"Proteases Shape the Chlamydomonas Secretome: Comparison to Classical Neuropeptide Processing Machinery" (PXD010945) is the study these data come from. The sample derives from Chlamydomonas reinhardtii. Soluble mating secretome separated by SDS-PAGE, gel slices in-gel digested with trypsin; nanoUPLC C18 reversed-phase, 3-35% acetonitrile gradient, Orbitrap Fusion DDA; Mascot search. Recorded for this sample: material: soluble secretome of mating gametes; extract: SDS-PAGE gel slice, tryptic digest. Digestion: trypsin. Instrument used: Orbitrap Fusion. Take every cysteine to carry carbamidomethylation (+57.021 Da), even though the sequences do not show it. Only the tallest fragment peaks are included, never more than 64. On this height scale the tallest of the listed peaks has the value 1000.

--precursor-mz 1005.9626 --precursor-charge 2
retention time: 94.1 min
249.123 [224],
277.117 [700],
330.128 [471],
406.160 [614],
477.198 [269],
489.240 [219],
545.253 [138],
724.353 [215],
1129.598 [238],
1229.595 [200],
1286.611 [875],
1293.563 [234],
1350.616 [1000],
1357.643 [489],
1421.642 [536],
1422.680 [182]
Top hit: FEEALAGPDEEVM(+15.99)STLEK - 0.90
Modifications: oxidation on M13 | Formula: C86H135N19O34S | Theoretical neutral mass: 2009.9140 Da | Share of listed intensity explained: 82% | Bonds covered: 6 of 17 | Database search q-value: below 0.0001 | Species: Chlamydomonas reinhardtii
Annotated peaks:
249.123 [224] = a2+,
277.117 [700] = b2+,
330.128 [471] = int(EEA),
406.160 [614] = b3+,
477.198 [269] = b4+,
489.240 [219] = ?,
545.253 [138] = ?,
724.353 [215] = y6+,
1129.598 [238] = ?,
1229.595 [200] = ?,
1286.611 [875] = y12-CH4SO+,
1293.563 [234] = ?,
1350.616 [1000] = y12+,
1357.643 [489] = y13-CH4SO+,
1421.642 [536] = y13+,
1422.680 [182] = ?